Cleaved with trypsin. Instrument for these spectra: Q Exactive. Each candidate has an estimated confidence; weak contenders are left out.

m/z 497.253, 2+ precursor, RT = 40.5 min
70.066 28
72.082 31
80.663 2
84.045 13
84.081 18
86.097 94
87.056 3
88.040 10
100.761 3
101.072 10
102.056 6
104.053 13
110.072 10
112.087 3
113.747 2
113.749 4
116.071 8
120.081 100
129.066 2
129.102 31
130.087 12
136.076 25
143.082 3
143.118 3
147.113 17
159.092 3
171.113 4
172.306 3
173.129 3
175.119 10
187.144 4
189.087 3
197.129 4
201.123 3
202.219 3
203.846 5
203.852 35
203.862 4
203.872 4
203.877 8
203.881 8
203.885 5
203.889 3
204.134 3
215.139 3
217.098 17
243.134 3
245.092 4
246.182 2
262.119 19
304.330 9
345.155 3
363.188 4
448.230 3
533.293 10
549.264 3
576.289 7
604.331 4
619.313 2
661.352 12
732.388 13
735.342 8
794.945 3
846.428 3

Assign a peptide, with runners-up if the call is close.
1. FNAGAGLTDK 99%

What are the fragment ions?
84.081  immonium K-NH3
86.097  immonium L/I
87.056  immonium N
88.040  immonium D
101.072  int AG-CO
120.081  immonium F
129.066  int AG
129.102  y1-H2O
130.087  y1-NH3
143.118  int GL-CO
147.113  y1
171.113  int GL
187.144  int LT-CO
197.129  int LT-H2O
215.139  int LT
245.092  b2-NH3
262.119  b2
363.188  y3
533.293  y5
604.331  y6
661.352  y7
732.388  y8
846.428  y9